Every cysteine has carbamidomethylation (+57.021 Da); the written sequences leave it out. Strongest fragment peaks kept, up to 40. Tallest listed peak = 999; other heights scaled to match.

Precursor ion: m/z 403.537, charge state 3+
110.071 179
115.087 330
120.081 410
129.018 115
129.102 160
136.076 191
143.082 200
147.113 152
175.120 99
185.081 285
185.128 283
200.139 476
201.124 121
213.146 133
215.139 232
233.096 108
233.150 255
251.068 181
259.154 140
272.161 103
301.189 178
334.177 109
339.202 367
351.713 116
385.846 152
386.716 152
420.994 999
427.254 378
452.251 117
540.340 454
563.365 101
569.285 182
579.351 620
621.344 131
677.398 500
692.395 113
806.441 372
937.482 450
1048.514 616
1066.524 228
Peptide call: AAEMEHLLER(+10), very high
PTMs: a heavy SILAC label on R10 | Theoretical neutral mass: 1207.5895 Da | Explained intensity: 43% | Backbone bonds with an ion: 8 of 9 | Neutral mass: 1207.589 Da
Marked peaks: 110.071 (imm(H)), 115.087 (a2), 143.082 (b2), 185.128 (y1), 339.202 (y5++), 427.254 (y3), 540.340 (y4), 569.285 (y9++), 677.398 (y5), 806.441 (y6), 937.482 (y7), 1048.514 (y8-H2O), 1066.524 (y8)

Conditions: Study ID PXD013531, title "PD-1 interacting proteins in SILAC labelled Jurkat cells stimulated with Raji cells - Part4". The origin of the sample is Homo sapiens. Jurkat-PD-1-OST cells mixed with SILAC heavy (Lys8/Arg10) Raji cells plus SEE, lysed in n-dodecyl-β-maltoside, Strep-Tactin affinity purification, trypsin digestion; Orbitrap Fusion Lumos HCD data-dependent acquisition. Sample details: strain: Jurkat T cells with heavy-labelled Raji B cells; material: PD-1-OST affinity-purified complexes from cell lysate; extract: Strep-Tactin affinity purification. Digestion was done with trypsin. Mass spectrometer: Orbitrap Fusion Lumos. The peak lists were processed by MaxQuant, which moves fragments of known charge to their 1+ m/z.